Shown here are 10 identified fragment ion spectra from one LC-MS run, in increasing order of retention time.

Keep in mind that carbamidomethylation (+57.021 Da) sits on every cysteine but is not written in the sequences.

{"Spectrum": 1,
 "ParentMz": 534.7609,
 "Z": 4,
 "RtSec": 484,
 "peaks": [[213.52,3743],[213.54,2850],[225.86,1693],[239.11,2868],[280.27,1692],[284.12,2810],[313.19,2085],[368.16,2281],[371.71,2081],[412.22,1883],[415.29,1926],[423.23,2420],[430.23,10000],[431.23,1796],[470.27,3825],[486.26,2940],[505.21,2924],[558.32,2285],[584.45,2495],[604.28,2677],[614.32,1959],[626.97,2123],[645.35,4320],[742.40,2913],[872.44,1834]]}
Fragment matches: 430.23 y4, 558.32 y5 +K, 645.35 y6 +S, 742.40 y7 +P, 371.71 y7(2+), 239.11 b2 +TH, 368.16 b3 +E, 505.21 b4 +H, 604.28 b5 +V, 412.22 y4-H2O, 284.12 PGE internal, 313.19 PSK internal
Hits:
1. THEHVSEK[+42.0106]TSESPSKPGEK (high, 90%)
Chemical formula: C89H142N26O35
Theoretical neutral mass: 2135.0131 Da
Error: +0.7 ppm

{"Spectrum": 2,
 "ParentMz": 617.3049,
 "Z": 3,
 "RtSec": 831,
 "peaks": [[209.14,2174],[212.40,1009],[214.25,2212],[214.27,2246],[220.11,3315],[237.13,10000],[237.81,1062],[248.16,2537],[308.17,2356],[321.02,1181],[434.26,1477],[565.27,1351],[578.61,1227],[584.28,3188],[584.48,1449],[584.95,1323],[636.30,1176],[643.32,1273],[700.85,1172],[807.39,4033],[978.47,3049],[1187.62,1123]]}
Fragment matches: 248.16 y2 +TK, 434.26 y4 +SV, 978.47 y9, 643.32 y11(2+) +K[+42.0106]H, 700.85 y12(2+) +D, 807.39 y15(2+) +AAA, 584.28 y16(3+) +H, 237.13 b2 +VH, 308.17 b3 +A, 565.27 b6 +AAD, 209.14 a2
Hits:
1. VHAAADK[+42.0106]HNSVEDSVTK (high, 90%)
Chemical formula: C77H124N24O29
Theoretical neutral mass: 1848.8966 Da
Error: -2.0 ppm

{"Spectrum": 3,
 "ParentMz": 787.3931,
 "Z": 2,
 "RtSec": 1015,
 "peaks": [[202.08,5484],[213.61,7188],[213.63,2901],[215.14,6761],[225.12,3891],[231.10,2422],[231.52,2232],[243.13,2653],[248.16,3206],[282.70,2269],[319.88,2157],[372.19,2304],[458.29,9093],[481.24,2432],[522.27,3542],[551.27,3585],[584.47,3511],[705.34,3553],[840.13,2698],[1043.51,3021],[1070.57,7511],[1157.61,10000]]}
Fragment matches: 248.16 y2 +TK, 458.29 y4 +PI, 1070.57 y11, 1157.61 y12 +S, 202.08 b2 +NS, 705.34 b15-H2O(2+), 215.14 IT internal, 372.19 SGGK[+42.0106] internal
Hits:
1. NSSQSGGK[+42.0106]PGSSPITK (high, 90%)
Chemical formula: C64H108N20O26
Theoretical neutral mass: 1572.7744 Da
Error: -1.7 ppm

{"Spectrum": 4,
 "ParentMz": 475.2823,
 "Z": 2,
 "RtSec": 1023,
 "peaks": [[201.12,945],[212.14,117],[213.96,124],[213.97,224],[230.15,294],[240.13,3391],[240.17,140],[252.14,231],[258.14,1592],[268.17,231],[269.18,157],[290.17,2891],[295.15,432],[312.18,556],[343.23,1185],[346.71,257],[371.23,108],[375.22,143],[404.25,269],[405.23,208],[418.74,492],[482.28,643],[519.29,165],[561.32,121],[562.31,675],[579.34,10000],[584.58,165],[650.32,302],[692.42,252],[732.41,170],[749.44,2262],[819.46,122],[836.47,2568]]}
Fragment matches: 312.18 y2 +HR, 482.28 y3 +K[+42.0106], 579.34 y4 +P, 290.17 y4(2+), 692.42 y5 +L, 346.71 y5(2+), 749.44 y6 +G, 375.22 y6(2+), 836.47 y7 +S, 418.74 y7(2+), 201.12 b2 +LS, 258.14 b3 +G, 371.23 b4 +L, 295.15 y2-NH3, 562.31 y4-NH3, 240.13 b3-H2O, 230.15 a3, 343.23 a4, 268.17 PK[+42.0106] internal, 405.23 PK[+42.0106]H internal
Hits:
1. LSGLPK[+42.0106]HR (very high, 99%)
Chemical formula: C42H72N14O11
Theoretical neutral mass: 948.5505 Da
Error: -0.5 ppm

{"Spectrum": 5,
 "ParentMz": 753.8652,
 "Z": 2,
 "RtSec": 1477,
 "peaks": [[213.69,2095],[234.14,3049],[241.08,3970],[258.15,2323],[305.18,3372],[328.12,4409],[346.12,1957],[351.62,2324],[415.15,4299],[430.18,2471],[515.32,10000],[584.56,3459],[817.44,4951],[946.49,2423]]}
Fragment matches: 234.14 y2 +SK, 305.18 y3 +A, 515.32 y5 +PL, 817.44 y8 +SSQ, 346.12 b3 +[+42.0106]-SES, 241.08 b2-H2O, 328.12 b3-H2O, 415.15 b4-H2O, 258.15 SK[+42.0106] internal
Hits:
1. [+42.0106]-SESSSK[+42.0106]SSQPLASK (high, 90%)
Chemical formula: C61H103N17O27
Theoretical neutral mass: 1505.7209 Da
Error: -3.4 ppm

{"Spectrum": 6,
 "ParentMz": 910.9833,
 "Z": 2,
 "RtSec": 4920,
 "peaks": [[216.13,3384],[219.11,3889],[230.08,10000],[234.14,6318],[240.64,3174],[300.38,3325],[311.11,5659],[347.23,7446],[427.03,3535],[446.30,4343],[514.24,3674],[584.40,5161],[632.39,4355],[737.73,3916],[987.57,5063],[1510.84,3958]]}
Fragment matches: 234.14 y2 +SK, 347.23 y3 +L, 446.30 y4 +V, 632.39 y6 +SV, 987.57 y9 +NLQ, 1510.84 y15, 311.11 b2 +YM[+15.9949], 216.13 y2-H2O
Hits:
1. YM[+15.9949]GPAGAK[+42.0106]NLQSVVLSK (high, 90%)
Chemical formula: C80H133N21O25S
Theoretical neutral mass: 1819.9502 Da
Error: +1.0 ppm

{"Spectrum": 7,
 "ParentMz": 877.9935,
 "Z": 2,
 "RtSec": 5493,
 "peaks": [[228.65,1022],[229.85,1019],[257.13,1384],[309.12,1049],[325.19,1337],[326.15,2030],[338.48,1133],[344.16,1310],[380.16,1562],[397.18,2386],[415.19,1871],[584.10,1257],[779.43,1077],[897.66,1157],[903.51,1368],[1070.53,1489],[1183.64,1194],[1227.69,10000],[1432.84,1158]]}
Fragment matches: 903.51 y8, 1227.69 y11 +PGK[+42.0106], 257.13 b3 +ANA, 344.16 b4 +S, 415.19 b5 +A, 326.15 b4-H2O, 397.18 b5-H2O, 325.19 PGK[+42.0106] internal
Hits:
1. ANASAIPGK[+42.0106]TILENSVK (high, 90%)
Chemical formula: C76H131N21O26
Theoretical neutral mass: 1753.9574 Da
Error: +8.6 ppm

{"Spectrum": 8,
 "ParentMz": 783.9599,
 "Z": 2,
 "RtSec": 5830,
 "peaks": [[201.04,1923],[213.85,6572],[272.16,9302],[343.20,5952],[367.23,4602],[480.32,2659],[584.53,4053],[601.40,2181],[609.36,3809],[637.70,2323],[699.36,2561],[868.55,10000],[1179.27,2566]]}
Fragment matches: 601.40 y5, 868.55 y8 +PAV, 272.16 b2 +TK[+42.0106], 343.20 b3 +A, 699.36 b6 +ENI, 367.23 PAVV internal, 609.36 PAVVIE internal
Hits:
1. TK[+42.0106]AENIPAVVIEIK (high, 85%)
2. none of these (very low, 15%)
Chemical formula: C71H123N17O22
Theoretical neutral mass: 1565.9029 Da
Error: +1.5 ppm

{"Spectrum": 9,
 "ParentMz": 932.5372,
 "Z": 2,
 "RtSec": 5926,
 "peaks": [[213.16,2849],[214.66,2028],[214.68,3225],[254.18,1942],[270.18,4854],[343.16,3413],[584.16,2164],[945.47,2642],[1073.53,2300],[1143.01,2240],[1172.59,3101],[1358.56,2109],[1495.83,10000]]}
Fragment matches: 945.47 y8, 1073.53 y9 +Q, 1172.59 y10 +V, 1495.83 y13 +PII, 213.16 b2 +VL, 270.18 b3 +G
Hits:
1. VLGVPIIVQASQAEK[+42.0106]NR (high, 90%)
Chemical formula: C82H142N24O25
Theoretical neutral mass: 1863.0578 Da
Error: +1.1 ppm

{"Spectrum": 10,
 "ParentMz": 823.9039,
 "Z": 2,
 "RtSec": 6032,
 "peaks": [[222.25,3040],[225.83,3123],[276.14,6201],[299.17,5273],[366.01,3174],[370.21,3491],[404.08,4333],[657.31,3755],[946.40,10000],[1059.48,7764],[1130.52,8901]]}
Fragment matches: 657.31 y5, 946.40 y8 +SSD, 1059.48 y9 +I, 1130.52 y10 +A, 276.14 b3 +FAG, 299.17 GAK[+42.0106] internal
Hits:
1. FAGAK[+42.0106]AISSDMFFGR (high, 90%)
Chemical formula: C75H111N19O21S
Theoretical neutral mass: 1645.7923 Da
Error: +0.6 ppm

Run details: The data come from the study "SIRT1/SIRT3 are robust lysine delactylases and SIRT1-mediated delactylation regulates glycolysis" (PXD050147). The sample originates from Homo sapiens. Experimental condition: strain: HepG2; material: cells; health: hepatoblastoma; genotype: wild type; extract: lysine acetylation peptide enrichment (pan anti-Kac). Protease used: trypsin. Acquired on Q Exactive HF with HCD.